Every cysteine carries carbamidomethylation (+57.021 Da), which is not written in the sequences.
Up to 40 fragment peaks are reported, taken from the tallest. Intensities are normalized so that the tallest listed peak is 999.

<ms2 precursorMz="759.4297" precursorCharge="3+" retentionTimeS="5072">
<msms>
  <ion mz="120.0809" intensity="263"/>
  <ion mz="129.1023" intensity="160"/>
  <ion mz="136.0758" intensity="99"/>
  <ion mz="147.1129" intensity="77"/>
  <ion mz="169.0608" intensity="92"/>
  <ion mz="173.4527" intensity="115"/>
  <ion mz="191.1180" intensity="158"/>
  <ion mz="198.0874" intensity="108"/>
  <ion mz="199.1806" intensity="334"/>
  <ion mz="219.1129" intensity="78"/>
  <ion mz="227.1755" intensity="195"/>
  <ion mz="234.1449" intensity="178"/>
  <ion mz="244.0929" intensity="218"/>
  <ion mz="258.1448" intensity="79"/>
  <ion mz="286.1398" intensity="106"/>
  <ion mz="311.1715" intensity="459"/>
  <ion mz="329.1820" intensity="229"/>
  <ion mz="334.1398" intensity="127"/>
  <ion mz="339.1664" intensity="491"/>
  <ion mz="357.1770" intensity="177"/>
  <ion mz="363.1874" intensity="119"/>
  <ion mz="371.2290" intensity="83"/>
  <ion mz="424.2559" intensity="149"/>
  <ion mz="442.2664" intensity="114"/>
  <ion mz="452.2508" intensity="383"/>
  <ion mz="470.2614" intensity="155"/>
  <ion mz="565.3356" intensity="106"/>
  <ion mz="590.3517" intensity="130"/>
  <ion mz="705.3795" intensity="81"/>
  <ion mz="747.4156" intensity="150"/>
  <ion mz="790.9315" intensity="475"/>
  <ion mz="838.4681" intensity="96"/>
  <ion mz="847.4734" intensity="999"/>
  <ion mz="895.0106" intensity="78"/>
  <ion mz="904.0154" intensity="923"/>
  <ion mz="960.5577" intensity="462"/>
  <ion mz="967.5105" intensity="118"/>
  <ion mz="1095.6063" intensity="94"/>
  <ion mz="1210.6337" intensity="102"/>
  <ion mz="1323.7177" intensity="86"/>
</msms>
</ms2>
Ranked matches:
1. EGGLLILSGILDKYVDKVESK [0.99]
Modifications: none
Formula: C103H174N24O33
Precursor mass error: -0.1 ppm
Explained intensity: 82%
Bonds covered: 15 of 20
Taxon: Sulfurospirillum multivorans
Precursor neutral mass: 2275.267 Da
Labelled peaks: y1-H2O at 129.10; imm Y at 136.08; y1 at 147.11; b2-H2O at 169.06; int(LL-CO) at 199.18; int(LL) at 227.18; y2 at 234.14; b3 at 244.09; int(LSG) at 258.14; a4 at 329.18; b4-H2O at 339.17; b4 at 357.18; y3 at 363.19; int(ILSG) at 371.23; a5 at 442.27; b5-H2O at 452.25; b5 at 470.26; b6-H2O at 565.34; y5 at 590.35; y6 at 705.38; y13++ at 747.42; y14++ at 790.93; y15-H2O++ at 838.47; y15++ at 847.47; y16-H2O++ at 895.01; y16++ at 904.02; y17++ at 960.56; y8 at 967.51; y9 at 1095.61; y10 at 1210.63; y11 at 1323.72

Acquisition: Species in the dataset: Sulfurospirillum multivorans and Sulfurospirillum cavolei NBRC 109482. Experimental condition: material: cells; extract: crude extract, short SDS gel cleanup. For digestion, trypsin was used. MS2 spectra: HCD, acquired on Orbitrap Fusion.